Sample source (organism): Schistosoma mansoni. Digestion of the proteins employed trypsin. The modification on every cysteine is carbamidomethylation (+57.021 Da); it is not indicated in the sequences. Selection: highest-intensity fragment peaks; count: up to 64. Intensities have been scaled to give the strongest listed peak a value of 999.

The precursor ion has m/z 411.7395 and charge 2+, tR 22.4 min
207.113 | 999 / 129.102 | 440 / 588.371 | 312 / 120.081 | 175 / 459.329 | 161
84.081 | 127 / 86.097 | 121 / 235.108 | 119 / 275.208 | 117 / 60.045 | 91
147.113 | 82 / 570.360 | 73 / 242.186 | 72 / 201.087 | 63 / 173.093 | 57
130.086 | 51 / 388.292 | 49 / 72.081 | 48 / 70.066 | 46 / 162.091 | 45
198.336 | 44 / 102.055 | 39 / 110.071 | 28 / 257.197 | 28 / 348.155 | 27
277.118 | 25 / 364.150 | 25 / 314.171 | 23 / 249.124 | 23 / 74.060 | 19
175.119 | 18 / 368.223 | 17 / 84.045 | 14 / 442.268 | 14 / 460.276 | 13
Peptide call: SFEALKK
Confidence in the match: 99%
PTMs: none; Elemental formula: C38H63N9O11; Mass error: -0.3 ppm; Matched intensity: 93%; Bonds covered: 6 of 6; Neutral mass: 821.464 Da; Order not fixed by the main ion series: none
Identified fragments: 60.05 is a(1), 84.05 is imm E-H2O, 84.08 is imm K-NH3, 86.10 is imm L/I, 102.06 is imm E, 120.08 is imm F, 129.10 is y(1)-H2O, 130.09 is y(1)-NH3, 147.11 is y(1), 173.09 is internal EA-CO, 201.09 is internal EA, 207.11 is a(2), 235.11 is b(2), 242.19 is internal LK, 249.12 is internal FE-CO, 257.20 is y(2)-H2O, 275.21 is y(2), 277.12 is internal FE, 314.17 is internal EAL, 348.16 is internal FEA, 364.15 is b(3), 368.22 is y(6) 2+, 388.29 is y(3), 442.27 is internal EALK, 459.33 is y(4), 570.36 is y(5)-H2O, 588.37 is y(5)